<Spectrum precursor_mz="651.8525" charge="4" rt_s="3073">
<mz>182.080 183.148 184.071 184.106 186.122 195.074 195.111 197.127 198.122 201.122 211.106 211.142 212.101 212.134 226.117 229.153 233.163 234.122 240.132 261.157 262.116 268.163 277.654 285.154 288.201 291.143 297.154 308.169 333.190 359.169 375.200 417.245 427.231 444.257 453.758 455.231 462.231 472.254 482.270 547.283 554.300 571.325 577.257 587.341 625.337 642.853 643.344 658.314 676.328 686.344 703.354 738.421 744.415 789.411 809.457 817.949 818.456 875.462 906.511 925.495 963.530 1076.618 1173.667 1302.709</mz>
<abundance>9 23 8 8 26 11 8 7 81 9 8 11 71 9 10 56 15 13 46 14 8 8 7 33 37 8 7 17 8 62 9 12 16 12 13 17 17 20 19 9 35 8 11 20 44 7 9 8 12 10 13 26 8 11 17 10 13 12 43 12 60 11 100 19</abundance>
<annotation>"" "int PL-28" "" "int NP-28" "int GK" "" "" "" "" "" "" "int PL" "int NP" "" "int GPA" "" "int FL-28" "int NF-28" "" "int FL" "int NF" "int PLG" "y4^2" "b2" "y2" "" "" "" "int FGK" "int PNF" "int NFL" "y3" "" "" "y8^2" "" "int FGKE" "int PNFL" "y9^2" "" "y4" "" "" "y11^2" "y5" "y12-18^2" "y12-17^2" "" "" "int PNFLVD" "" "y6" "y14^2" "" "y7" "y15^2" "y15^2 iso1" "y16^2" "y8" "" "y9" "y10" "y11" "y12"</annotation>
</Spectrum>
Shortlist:
  (+57.02)-LNPNFLVDFGKEPLGPALAHELR, 70%

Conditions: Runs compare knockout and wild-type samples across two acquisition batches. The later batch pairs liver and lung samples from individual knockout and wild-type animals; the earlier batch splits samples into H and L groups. Recorded for this sample: genotype: wild type. Proteins were subjected to digestion with trypsin. Fragmentation was carried out by HCD.